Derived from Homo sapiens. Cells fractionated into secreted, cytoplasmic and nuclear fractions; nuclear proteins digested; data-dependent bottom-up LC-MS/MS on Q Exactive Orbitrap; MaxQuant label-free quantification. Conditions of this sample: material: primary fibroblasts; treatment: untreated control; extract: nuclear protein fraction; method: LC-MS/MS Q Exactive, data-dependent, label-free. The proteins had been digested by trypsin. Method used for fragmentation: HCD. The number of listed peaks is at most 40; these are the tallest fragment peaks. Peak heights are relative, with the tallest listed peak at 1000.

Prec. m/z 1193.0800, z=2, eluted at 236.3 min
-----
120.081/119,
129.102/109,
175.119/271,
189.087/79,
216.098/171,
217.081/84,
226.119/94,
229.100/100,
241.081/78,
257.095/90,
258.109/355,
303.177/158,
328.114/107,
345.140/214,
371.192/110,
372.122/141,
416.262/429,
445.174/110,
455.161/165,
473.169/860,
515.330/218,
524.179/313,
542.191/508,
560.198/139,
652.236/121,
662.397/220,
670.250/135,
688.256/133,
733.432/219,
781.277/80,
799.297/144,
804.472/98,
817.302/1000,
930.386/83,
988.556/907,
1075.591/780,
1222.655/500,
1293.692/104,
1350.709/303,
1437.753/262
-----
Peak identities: 120.08 imm(F), 175.12 y1, 189.09 internal-TS, 216.10 internal-SQ, 217.08 internal-DT, 258.11 internal-QE, 303.18 y2, 345.14 internal-SQE, 371.19 internal-QEL, 416.26 y3, 515.33 y4, 662.40 y5, 688.26 b6-NH3, 733.43 y6, 804.47 y7, 817.30 b7-NH3, 930.39 b8-NH3, 988.56 y9, 1075.59 y10, 1222.66 y11, 1293.69 y12, 1350.71 y13, 1437.75 y14
Peptide call: C(+57.02)LDTSQELSGAFSPSAAFVLQR picked at isotope +1
Conf.: likely, 80%
Lower-ranked matches: C(+57.02)LDTSQ(+0.98)ELSGAFSPSAAFVLQR (unlikely, 5%)
From protein: Fibronectin type III domain-containing protein 3B (FNDC3B, Q53EP0); Location: 1131-1152; Organism: Homo sapiens